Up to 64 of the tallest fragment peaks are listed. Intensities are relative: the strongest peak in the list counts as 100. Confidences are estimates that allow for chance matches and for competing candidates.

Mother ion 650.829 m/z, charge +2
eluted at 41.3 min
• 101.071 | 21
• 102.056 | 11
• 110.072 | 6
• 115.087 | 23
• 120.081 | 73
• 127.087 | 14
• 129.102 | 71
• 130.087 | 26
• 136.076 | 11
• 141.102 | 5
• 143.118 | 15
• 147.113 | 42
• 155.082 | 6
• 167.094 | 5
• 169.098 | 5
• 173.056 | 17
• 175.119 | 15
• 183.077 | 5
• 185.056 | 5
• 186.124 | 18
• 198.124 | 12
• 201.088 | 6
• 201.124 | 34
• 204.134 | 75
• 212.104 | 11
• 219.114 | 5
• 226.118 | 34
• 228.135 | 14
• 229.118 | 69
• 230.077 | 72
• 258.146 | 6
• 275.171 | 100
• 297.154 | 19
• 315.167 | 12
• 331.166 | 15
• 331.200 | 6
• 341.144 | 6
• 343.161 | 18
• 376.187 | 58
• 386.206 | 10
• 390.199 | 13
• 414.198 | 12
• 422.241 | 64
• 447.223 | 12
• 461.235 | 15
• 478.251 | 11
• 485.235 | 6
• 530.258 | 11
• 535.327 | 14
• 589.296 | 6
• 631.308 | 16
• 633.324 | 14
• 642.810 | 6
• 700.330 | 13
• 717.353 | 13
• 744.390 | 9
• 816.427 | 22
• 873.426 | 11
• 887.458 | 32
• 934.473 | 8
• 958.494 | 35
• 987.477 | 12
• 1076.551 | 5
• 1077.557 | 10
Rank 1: DGGLAAVQQANEK
Match confidence: high, 99%
Lower-ranked matches: none in contention
Calculated monoisotopic mass: 1299.6419 Da; Matched intensity: 36%; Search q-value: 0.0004; Source protein: Phosphoserine aminotransferase (D9Q98_001024, A0A9D4U0K5); Residues: 300-312; Organism: Chlorella vulgaris; Measured neutral mass: 1299.643 Da; Residues whose order the peaks leave open: D1-G2, N11-E12
Identified fragments: 101.07 Q immonium | 102.06 E immonium | 129.10 y1-H2O | 130.09 y1-NH3 | 147.11 y1 | 173.06 b2 | 228.14 GGL internal | 230.08 b3 | 258.15 y2-H2O | 315.17 a4 | 343.16 b4 | 386.21 a5 | 390.20 y3 | 414.20 b5 | 461.24 y4 | 485.24 b6 | 589.30 y5 | 700.33 y6-NH3 | 717.35 y6 | 816.43 y7 | 887.46 y8 | 958.49 y9

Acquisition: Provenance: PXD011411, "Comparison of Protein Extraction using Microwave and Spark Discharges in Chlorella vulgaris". The sample originates from Chlorella vulgaris. Sample conditions: material: whole cells; treatment: spark discharge; extract: pellet; time: directly processed. Enzyme: trypsin. Mass spectrometer: Q Exactive. Fragmentation method: HCD.